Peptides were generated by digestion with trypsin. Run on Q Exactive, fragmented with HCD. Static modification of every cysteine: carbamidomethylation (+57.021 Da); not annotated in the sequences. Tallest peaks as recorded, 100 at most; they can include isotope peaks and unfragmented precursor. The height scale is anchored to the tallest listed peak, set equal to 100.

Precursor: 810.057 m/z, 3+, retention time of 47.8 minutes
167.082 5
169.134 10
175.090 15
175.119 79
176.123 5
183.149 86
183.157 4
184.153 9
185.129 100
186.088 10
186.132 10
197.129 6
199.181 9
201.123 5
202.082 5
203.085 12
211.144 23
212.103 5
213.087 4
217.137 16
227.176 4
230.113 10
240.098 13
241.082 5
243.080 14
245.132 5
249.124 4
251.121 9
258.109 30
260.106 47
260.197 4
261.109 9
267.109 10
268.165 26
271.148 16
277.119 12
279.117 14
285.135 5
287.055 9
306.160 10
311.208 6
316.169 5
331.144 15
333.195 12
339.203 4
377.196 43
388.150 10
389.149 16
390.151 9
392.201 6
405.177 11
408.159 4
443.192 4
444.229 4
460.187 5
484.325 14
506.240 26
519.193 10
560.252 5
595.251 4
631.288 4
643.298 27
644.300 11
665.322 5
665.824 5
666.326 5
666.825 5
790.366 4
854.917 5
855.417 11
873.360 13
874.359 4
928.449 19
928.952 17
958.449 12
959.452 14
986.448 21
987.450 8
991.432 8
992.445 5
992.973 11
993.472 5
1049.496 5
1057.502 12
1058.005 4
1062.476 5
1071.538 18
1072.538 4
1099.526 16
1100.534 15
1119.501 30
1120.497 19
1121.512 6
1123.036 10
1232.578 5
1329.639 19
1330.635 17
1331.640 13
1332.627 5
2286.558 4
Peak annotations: 175.119 -> y(1) +R | 306.160 -> y(2) +M | 377.196 -> y(3) +A | 506.240 -> y(4) +E | 643.298 -> y(5) +H | 790.366 -> y(6) +F | 991.432 -> y(8) +SN | 1062.476 -> y(9) +A | 1119.501 -> y(10) +G | 560.252 -> y(10)++ | 1232.578 -> y(11) +I | 1329.639 -> y(12) +P | 665.322 -> y(12)++ | 992.973 -> y(17)++ | 185.129 -> b(2) +LA | 316.169 -> b(3) +M | 444.229 -> b(4) +Q | 595.251 -> b(5) +E(+21.98) | 873.360 -> b(7) +FM | 986.448 -> b(8) +I | 1099.526 -> b(9) +L | 958.449 -> a(8) | 1071.538 -> a(9) | 268.165 -> int(PIG) | 331.144 -> int(AMQ) | 339.203 -> int(PIGA) | 392.201 -> int(FMI) | 176.123 -> y(1) M+1 | 186.132 -> b(2) M+1 | 644.300 -> y(5) M+1 | 665.824 -> y(12)++ M+1 | 666.326 -> y(12)++ M+2 | 666.825 -> y(12)++ M+3 | 874.359 -> b(7) M+1 | 959.452 -> a(8) M+1 | 987.450 -> b(8) M+1 | 993.472 -> y(17)++ M+1 | 1072.538 -> a(9) M+1 | 1100.534 -> b(9) M+1 | 1120.497 -> y(10) M+1 | 1330.635 -> y(12) M+1 | 1331.640 -> y(12) M+2
Candidate: LAMQEFMILPIGASNFHEAMR + a sodium ion in place of a proton (+21.982 Da) (site open)
Match probability: 90%
Measured neutral mass: 2427.149 Da